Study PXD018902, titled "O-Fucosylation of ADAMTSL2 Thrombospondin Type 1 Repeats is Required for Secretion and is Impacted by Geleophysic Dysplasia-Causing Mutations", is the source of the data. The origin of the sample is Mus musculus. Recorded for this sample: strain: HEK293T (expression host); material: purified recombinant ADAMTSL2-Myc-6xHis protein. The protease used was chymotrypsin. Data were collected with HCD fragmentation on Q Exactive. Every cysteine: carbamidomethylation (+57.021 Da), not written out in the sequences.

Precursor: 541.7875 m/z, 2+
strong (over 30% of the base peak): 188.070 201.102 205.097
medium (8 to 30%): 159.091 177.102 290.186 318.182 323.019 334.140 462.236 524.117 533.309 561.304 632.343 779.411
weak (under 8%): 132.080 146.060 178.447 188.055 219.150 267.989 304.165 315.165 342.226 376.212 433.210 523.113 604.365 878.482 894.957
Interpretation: FGFVIQSVW
Estimated confidence: confident
Mods: none
Molecular formula: C55H75N11O12
Calculated mass: 1081.5597 Da
Error: +0.7 ppm
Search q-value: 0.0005
Protein match: TLC domain-containing protein 4 (Tlcd4, Q8CGF5)
Measured neutral mass: 1081.560 Da
Specificity: one end was not made by the enzyme
Stretches of unproven order: F1-G2, F3-V4, I5-S7
Annotation:
159.09 imm(W)
177.10 a2
205.10 b2
304.17 y2
315.17 internal QSV
632.34 y5
779.41 b7
878.48 b8